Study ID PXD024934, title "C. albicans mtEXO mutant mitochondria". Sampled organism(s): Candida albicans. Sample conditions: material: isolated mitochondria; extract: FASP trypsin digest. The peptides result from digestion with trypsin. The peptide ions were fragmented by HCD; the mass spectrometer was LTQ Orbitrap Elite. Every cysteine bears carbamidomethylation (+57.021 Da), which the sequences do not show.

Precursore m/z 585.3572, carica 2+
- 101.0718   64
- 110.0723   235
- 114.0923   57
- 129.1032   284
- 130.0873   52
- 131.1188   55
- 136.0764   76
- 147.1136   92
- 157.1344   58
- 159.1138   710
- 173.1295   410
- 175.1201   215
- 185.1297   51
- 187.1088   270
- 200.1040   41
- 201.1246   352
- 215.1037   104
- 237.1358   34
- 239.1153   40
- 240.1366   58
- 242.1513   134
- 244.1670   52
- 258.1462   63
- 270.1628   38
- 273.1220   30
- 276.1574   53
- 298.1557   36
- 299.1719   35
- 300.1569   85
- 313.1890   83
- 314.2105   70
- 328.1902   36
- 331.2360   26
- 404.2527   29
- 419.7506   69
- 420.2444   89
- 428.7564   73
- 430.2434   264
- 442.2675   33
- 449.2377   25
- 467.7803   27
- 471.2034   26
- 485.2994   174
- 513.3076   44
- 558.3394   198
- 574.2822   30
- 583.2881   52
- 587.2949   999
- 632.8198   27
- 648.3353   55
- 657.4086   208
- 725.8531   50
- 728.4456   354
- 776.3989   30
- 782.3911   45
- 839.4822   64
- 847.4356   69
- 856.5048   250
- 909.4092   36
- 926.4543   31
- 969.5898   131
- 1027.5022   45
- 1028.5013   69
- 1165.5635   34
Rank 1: SIIQAVKPTGR
Confidence: confident
Modifications: none; Chemical formula: C51H92N16O15; Theoretical neutral mass: 1168.6928 Da; Precursor error: +6.0 ppm; Intensity explained: 42%; Bond coverage: 7 of 10; Protein: Protein-transporting protein (SEC63, A0A1D8PSM6); Residues: 350-360; Organism: Candida albicans
Matched peaks: a2 = 173.13, y7 = 728.45, b2 = 201.12, y4 = 430.24, y8 = 856.50, y1 = 175.12, y6 = 657.41, y5 = 558.34, y9^2 = 485.30, y9 = 969.59, y8-NH3^2 = 420.24, int. IQA = 313.19, y8^2 = 428.76, b3 = 314.21, y8-H2O^2 = 419.75, y8-NH3 = 839.48, immonium Q = 101.07, b5 = 513.31, int. QAV = 299.17, b4 = 442.27